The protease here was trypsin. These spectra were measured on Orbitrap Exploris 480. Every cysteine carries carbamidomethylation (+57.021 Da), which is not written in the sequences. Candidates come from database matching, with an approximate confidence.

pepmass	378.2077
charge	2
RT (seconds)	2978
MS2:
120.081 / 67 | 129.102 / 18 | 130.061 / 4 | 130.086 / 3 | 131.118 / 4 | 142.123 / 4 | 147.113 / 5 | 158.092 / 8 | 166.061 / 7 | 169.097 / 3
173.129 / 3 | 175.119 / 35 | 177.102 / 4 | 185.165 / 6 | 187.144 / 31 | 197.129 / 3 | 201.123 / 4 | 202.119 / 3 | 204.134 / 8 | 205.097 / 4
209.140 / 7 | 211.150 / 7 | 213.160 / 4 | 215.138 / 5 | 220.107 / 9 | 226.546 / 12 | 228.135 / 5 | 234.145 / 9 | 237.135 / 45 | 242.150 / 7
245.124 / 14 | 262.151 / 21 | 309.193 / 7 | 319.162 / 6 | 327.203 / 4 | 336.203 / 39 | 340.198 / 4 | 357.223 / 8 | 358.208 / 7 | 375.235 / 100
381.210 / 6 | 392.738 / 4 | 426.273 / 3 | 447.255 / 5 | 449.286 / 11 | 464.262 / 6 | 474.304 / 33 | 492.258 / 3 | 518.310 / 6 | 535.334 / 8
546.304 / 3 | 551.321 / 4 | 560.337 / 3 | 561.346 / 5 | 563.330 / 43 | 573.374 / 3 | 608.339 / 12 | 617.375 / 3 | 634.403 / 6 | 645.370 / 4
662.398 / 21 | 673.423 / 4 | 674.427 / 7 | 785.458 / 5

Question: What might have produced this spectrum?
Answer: FGGIFSK
Probability correct: 95%

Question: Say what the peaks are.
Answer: 120.08 imm. F; 129.10 y1-H2O; 130.09 y1-NH3; 147.11 y1; 177.10 a2; 205.10 b2; 234.15 y2; 381.21 y3; 551.32 y5; 608.34 y6
Apparently also in the isolation window: ITLQLLKDGK, charge 3, m/z 376.90; its peaks: 204.13 y2; 215.14 b2; 319.16 y3; 447.26 y4; 560.34 y5; 673.42 y6